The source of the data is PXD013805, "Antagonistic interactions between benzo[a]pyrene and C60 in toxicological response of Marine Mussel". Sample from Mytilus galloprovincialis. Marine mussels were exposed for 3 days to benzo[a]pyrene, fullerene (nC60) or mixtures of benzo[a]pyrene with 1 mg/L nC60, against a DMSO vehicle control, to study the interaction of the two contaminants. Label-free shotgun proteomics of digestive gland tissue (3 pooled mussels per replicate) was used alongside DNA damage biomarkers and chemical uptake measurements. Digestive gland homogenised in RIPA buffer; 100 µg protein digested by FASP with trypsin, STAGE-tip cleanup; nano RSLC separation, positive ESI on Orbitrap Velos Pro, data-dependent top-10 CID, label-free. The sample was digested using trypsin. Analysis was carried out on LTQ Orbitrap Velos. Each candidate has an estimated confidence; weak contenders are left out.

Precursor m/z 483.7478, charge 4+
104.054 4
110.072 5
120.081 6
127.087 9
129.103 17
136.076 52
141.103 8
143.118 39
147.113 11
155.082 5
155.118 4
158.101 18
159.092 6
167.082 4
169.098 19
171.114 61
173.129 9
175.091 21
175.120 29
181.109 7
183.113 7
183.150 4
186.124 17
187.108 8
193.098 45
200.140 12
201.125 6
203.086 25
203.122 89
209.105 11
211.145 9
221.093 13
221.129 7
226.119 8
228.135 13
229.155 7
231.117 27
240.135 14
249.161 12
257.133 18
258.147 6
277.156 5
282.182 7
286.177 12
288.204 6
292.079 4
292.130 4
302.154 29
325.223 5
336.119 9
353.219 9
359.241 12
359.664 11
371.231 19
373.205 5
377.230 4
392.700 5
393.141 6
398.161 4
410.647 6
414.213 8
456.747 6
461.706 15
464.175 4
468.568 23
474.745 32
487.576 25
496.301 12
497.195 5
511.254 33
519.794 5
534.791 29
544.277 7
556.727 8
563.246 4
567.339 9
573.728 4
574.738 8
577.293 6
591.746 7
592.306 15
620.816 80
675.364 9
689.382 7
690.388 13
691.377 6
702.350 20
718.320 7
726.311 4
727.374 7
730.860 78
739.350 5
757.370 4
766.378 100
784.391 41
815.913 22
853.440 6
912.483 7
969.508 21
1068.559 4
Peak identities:
  104.054 M immonium
  110.072 H immonium
  136.076 Y immonium
  143.118 a2
  171.114 b2
  175.091 int AM-CO
  175.120 y1
  181.109 int AH-CO
  186.124 int GK
  193.098 int GY-CO
  203.086 int AM
  203.122 int MV-CO
  209.105 int AH
  221.093 int GY
  228.135 int VAG
  231.117 int MV
  288.204 y2
  292.130 int AGY
  302.154 b3
  336.119 int YGD
  359.241 y3
  392.700 y7++
  393.141 int GYGD
  414.213 y12+++
  456.747 y8++
  468.568 y13+++
  487.576 y14+++
  496.301 y4
  511.254 y15+++
  534.791 y10++
  544.277 y16+++
  567.339 y5
  592.306 y11++
  620.816 y12++
  702.350 y13++
  727.374 y6
  730.860 y14++
  757.370 y15-H2O++
  766.378 y15++
  784.391 y7
  815.913 y16++
  912.483 y8
  969.508 y9
Top candidate: VAMVAGYGDVGKGC[Carbamidomethyl]AHALR
Reliability: almost certain
PTMs: carbamidomethylation on C14
Error: +6.0 ppm
Observed mass: 1930.962 Da
Order not fixed by the main ion series: V1-A2